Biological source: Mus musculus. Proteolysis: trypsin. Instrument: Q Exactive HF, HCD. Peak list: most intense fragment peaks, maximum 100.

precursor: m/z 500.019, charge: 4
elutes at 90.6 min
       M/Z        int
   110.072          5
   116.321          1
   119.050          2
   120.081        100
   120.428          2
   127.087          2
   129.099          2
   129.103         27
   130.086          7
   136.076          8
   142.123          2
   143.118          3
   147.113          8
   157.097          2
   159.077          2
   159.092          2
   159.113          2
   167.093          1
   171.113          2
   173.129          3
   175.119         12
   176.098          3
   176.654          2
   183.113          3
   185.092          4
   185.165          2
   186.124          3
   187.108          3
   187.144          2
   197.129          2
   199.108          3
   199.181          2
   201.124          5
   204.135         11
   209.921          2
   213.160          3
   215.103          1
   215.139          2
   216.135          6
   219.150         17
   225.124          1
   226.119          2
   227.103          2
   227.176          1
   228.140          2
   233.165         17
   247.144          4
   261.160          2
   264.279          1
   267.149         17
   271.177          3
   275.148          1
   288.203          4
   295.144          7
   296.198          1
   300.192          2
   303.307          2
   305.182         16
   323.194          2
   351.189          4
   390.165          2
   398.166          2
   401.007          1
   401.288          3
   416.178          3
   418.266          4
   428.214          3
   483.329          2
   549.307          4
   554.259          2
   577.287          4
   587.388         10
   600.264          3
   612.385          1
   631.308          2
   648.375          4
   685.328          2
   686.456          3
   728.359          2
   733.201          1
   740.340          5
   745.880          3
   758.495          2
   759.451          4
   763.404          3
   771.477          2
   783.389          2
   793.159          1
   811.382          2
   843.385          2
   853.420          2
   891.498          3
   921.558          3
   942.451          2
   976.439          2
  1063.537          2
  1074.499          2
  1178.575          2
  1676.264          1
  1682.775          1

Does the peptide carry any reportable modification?
No, none to report.

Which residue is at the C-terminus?
That is lysine (K).

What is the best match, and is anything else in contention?
VFFLPSKDGDKDVMITGK (prob. 99%)

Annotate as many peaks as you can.
147.11 = y1 +K; 204.14 = y2 +G; 305.18 = y3 +T; 418.27 = y4 +I; 549.31 = y5 +M; 648.38 = y6 +V; 763.40 = y7 +D; 891.50 = y8 +K; 1063.54 = y10 +GD; 1178.58 = y11 +D; 745.88 = y14^2+ +PSK; 247.14 = b2 +VF; 129.10 = y1-18; 130.09 = y1-17; 186.12 = y2-18; 187.11 = y2-17; 201.12 = y4-17^2+; 219.15 = a2; 157.10 = internal PS-28; 159.08 = internal TG; 185.09 = internal PS; 187.14 = internal IT-28; 197.13 = internal IT-18; 215.10 = internal DV; 215.14 = internal IT; 216.14 = internal SK; 233.17 = internal FL-28; 261.16 = internal FL; 267.15 = internal FF-28; 295.14 = internal FF; 416.18 = internal KDGD; 428.21 = internal PSKD; 600.26 = internal PSKDGD; 120.08 = imm F

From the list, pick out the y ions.
y1, y2, y3, y4, y5, y6, y7, y8, y10, y11 and y14.

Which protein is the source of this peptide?
Plexin-B2 (Plxnb2, B2RXS4), residues 1288 to 1305 (shared; other genes: 1).

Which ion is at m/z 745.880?
m/z: 745.880 | Ion: y14^2+ | Description: the last 14 residues (PSKDGDKDVMITGK), charge 2+